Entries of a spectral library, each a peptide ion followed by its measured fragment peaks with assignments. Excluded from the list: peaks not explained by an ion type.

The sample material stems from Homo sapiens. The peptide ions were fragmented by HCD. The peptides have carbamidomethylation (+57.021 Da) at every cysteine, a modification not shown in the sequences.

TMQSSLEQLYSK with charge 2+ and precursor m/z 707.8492
BEGIN PEAKS
    129.102 = 136 (y1-H2O)
    136.076 = 172 (imm. Y)
    147.113 = 132 (y1)
    198.087 = 64 (internal-QS-H2O)
    205.100 = 972 (a2)
    216.097 = 112 (internal-QS)
    233.095 = 321 (b2)
    234.144 = 352 (y2)
    260.106 = 115 (internal-MQ)
    353.182 = 67 (internal-LEQ-H2O)
    361.153 = 158 (b3)
    371.192 = 162 (internal-LEQ)
    397.208 = 406 (y3)
    510.292 = 249 (y4)
    582.798 = 550 (y10-H2O^2)
    621.326 = 131 (y5-NH3)
    638.353 = 257 (y5)
    749.378 = 68 (y6-H2O)
    767.392 = 435 (y6)
    880.478 = 214 (y7)
    967.507 = 448 (y8)
    1036.526 = 83 (y9-H2O)
    1054.540 = 999 (y9)
    1164.578 = 110 (y10-H2O)
    1165.573 = 386 (y10-NH3)
    1182.599 = 419 (y10)
END PEAKS
How sure: 99%